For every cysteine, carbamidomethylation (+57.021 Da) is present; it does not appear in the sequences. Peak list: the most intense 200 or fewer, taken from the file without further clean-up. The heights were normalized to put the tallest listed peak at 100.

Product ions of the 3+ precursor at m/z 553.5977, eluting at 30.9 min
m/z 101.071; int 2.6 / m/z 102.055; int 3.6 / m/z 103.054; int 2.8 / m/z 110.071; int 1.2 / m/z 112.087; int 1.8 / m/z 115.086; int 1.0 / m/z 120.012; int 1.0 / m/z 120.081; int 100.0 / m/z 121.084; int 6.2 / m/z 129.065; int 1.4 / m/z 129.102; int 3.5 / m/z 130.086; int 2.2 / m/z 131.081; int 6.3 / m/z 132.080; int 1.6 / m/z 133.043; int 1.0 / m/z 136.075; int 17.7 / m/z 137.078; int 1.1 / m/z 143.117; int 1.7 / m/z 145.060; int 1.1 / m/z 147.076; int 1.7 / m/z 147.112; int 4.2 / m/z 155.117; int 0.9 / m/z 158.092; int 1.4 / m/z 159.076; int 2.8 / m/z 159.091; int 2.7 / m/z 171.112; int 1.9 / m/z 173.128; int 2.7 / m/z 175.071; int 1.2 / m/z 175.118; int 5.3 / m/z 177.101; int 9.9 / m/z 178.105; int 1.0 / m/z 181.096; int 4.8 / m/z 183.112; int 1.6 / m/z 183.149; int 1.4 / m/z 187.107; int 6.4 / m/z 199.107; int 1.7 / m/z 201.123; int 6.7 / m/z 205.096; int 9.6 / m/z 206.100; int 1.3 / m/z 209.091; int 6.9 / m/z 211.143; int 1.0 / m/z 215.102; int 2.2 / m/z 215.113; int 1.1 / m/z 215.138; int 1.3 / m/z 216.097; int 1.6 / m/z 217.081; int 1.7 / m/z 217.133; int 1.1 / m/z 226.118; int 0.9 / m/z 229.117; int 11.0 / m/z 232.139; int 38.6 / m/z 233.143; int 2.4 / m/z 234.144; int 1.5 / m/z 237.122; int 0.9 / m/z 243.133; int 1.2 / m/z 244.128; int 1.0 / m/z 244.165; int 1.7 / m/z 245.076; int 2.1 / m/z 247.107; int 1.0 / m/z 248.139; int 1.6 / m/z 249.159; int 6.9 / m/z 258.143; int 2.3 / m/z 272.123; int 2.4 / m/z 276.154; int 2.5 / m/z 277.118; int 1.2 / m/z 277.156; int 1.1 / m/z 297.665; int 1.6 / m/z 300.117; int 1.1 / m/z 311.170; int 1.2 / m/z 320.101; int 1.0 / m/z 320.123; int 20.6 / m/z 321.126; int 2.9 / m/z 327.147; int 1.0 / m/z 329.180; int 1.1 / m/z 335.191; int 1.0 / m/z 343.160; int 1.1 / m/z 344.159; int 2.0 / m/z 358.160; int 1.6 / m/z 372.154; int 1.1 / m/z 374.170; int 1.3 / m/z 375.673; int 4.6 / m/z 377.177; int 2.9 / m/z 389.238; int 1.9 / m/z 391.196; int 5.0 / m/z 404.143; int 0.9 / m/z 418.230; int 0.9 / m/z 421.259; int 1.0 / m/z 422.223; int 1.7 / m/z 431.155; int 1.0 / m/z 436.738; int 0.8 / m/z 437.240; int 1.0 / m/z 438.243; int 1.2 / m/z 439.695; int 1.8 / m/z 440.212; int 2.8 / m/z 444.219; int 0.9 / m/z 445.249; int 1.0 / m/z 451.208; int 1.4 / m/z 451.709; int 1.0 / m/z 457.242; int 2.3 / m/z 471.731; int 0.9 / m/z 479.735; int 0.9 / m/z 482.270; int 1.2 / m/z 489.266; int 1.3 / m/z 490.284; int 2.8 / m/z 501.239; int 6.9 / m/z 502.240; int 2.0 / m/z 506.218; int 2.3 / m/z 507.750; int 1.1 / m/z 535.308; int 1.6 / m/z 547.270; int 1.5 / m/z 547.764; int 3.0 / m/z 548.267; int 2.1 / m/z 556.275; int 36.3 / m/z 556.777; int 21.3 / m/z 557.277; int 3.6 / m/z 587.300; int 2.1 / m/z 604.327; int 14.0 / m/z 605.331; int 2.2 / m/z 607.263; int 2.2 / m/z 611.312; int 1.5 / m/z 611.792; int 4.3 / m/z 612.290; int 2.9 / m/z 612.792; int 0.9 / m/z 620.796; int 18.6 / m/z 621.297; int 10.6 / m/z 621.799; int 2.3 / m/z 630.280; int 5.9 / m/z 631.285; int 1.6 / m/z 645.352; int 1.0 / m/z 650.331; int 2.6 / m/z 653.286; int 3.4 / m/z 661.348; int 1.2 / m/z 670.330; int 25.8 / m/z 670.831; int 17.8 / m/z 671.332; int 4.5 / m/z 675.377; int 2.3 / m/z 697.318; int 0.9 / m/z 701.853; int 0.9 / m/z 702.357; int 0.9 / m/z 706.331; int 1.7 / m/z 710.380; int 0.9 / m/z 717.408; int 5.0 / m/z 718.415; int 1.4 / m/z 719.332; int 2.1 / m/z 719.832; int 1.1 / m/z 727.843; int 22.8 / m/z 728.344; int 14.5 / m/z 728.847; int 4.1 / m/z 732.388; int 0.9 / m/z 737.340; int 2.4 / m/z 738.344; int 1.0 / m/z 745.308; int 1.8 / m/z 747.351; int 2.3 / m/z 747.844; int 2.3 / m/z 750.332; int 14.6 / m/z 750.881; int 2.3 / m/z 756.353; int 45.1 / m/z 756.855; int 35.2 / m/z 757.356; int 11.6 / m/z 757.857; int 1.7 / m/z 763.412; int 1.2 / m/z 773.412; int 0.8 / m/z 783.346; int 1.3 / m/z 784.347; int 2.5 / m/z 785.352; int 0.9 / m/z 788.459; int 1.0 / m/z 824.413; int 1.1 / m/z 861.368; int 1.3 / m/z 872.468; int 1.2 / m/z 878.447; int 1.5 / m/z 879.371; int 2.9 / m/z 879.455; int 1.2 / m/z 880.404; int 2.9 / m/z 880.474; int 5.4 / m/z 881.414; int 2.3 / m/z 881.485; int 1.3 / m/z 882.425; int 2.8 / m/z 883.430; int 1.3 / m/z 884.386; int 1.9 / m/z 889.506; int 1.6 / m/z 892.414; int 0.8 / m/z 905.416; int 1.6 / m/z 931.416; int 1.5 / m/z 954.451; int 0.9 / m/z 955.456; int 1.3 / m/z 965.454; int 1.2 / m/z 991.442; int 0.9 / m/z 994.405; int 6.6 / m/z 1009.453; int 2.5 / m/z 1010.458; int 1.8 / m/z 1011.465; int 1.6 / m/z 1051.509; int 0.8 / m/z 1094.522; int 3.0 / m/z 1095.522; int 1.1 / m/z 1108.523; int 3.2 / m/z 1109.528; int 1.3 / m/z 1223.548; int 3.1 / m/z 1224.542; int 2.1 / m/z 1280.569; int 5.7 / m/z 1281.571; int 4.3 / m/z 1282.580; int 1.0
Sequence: FGDVEPIRDEGPDGR - 99%
Share of listed intensity explained: 63% | Bond coverage: 13 of 14 | Protein match: Uncharacterized protein LOC116305851 isoform X1 (LOC116305851, A0A6P8IWC8) | Observed mass: 1657.771 Da
Ions assigned:
175.118: y1
232.139: y2
444.219: y4
501.239: y5
630.280: y6
745.308: y7
451.208: y8^2+
507.750: y9^2+
556.275: y10^2+
620.796: y11^2+
670.330: y12^2+
727.843: y13^2+
756.353: y14^2+
205.096: b2
320.123: b3
158.092: y1-NH3
215.113: y2-NH3
884.386: y8-NH3
1094.522: y10-NH3
547.270: y10-H2O^2+
547.764: y10-NH3^2+
611.792: y11-H2O^2+
719.332: y13-NH3^2+
747.351: y14-H2O^2+
747.844: y14-NH3^2+
177.101: a2
183.149: internal PI-CO
187.107: internal DV-CO
211.143: internal PI
215.102: internal DV
217.081: internal DE-CO
245.076: internal DE
272.123: internal GDV
482.270: internal PIRD
611.312: internal PIRDE
102.055: Imm-E
112.087: Imm-R-NH3
120.081: Imm-F
121.084: Imm-F M+1
178.105: a2 M+1
206.100: b2 M+1
233.143: y2 M+1
321.126: b3 M+1
451.709: y8^2+ M+1
502.240: y5 M+1
548.267: y10-NH3^2+ M+1
556.777: y10^2+ M+1
557.277: y10^2+ M+2
612.290: y11-H2O^2+ M+1
612.792: y11-H2O^2+ M+2
621.297: y11^2+ M+1
621.799: y11^2+ M+2
631.285: y6 M+1
670.831: y12^2+ M+1
671.332: y12^2+ M+2
719.832: y13-NH3^2+ M+1
728.344: y13^2+ M+1
728.847: y13^2+ M+2
756.855: y14^2+ M+1
757.356: y14^2+ M+2
757.857: y14^2+ M+3
1095.522: y10-NH3 M+1
Probable second peptide in the scan: IDEPFESDR, charge 2, m/z 554.25; its peaks: b2 229.117, b3 358.160, y3 377.177, y4 506.218, y5 653.286, y8 994.405

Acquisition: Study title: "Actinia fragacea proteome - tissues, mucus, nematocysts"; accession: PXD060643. The sample originates from Actinia fragacea. The sample: extract: SDT buffer protein extract, trypsin digest. Protease used: trypsin. The peptides were measured on Q Exactive HF.